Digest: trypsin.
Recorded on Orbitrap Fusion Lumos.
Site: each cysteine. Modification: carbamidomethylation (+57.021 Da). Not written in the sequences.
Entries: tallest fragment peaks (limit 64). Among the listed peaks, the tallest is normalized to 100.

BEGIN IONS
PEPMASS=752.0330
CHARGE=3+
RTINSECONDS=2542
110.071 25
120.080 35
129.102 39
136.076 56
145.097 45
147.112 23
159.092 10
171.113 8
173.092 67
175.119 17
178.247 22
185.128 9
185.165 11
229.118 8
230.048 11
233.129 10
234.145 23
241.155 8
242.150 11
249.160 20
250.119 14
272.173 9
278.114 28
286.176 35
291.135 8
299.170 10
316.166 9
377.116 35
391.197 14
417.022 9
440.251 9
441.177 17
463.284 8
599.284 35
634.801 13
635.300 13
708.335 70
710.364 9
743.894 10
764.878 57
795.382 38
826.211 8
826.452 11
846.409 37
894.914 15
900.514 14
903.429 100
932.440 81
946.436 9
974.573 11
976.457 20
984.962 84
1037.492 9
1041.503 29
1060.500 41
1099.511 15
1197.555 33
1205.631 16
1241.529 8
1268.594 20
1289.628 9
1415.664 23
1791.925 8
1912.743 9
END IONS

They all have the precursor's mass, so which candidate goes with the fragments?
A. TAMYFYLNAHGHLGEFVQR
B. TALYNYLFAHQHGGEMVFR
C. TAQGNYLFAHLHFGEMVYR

B, sequence TALYNYLFAHQHGGEMVFR.

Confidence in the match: near certain, 99%
What each peak is: 110.071: immonium H, 120.080: immonium F, 136.076: immonium Y, 145.097: a(2), 173.092: b(2), 175.119: y(1), 185.128: int(AL), 250.119: int(YN-CO), 278.114: int(YN), 286.176: b(3), 391.197: int(LYN), 441.177: int(YNY), 599.284: y(10)++, 634.801: y(11)++, 635.300: y(11)++ M+1, 708.335: y(12)++, 764.878: y(13)++, 795.382: y(7), 846.409: y(14)++, 894.914: y(15)-NH3++, 903.429: y(15)++, 932.440: y(8), 976.457: y(16)-NH3++, 984.962: y(16)++, 1041.503: y(17)++, 1060.500: y(9), 1197.555: y(10), 1268.594: y(11), 1415.664: y(12)